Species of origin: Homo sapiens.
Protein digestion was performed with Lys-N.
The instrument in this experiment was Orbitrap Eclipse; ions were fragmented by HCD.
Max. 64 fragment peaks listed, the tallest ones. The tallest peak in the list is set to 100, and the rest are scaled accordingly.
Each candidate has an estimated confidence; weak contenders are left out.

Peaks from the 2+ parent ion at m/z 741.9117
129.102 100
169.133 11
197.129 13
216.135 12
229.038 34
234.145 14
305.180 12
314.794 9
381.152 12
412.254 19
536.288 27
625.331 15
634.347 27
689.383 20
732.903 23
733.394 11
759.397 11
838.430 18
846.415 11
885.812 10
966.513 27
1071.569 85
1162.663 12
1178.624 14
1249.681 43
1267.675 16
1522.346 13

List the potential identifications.
KSPVPKSPVEEAKS (confident)

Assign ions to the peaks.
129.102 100 unassigned
169.133 11 PV-CO internal
197.129 13 PV internal
216.135 12 b2
229.038 34 unassigned
234.145 14 y2
305.180 12 y3
314.794 9 unassigned
381.152 12 unassigned
412.254 19 b4
536.288 27 y10++
625.331 15 b12++
634.347 27 y12++
689.383 20 b13++
732.903 23 precursor-H2O++
733.394 11 precursor-NH3++
759.397 11 y7
838.430 18 unassigned
846.415 11 y8
885.812 10 unassigned
966.513 27 unassigned
1071.569 85 y10
1162.663 12 unassigned
1178.624 14 b11
1249.681 43 b12
1267.675 16 y12
1522.346 13 unassigned